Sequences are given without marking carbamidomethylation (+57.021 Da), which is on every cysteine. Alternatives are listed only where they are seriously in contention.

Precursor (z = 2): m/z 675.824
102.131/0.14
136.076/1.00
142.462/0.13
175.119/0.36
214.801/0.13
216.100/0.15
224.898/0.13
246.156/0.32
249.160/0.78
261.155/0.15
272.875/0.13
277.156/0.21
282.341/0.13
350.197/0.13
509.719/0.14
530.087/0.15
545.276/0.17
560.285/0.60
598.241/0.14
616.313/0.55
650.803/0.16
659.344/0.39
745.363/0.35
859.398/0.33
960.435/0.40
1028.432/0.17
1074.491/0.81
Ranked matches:
#1 LYNTNEANANAR, near certain, 99%
Formula: C55H87N19O21
Calculated monoisotopic mass: 1349.6324 Da
Intensity explained: 66%
Bonds covered: 8 of 11
Observed mass: 1349.633 Da
Stretches of unproven order: L1-Y2, N8-N10
What each peak is: y(1)+ at 175.12, y(2)+ at 246.16, y(5)+ at 545.28, y(6)+ at 616.31, y(7)+ at 745.36, y(8)+ at 859.40, y(9)+ at 960.44, y(10)+ at 1074.49, b(2)+ at 277.16, a(2)+ at 249.16, int. NT at 216.10, Imm-Y at 136.08

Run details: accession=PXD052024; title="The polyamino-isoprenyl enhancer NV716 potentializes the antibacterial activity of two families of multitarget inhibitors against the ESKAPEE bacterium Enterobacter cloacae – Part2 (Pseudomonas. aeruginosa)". Organism of origin: Pseudomonas aeruginosa BWHPSA046. Sample details: strain: PAO1; material: total cell lysate; extract: streptavidin enrichment of desthiobiotin-clicked proteins. Peptides were produced with trypsin as the protease. Instrument used: Q Exactive Plus. The peak lists were processed by MaxQuant, which moves fragments of known charge to their 1+ m/z.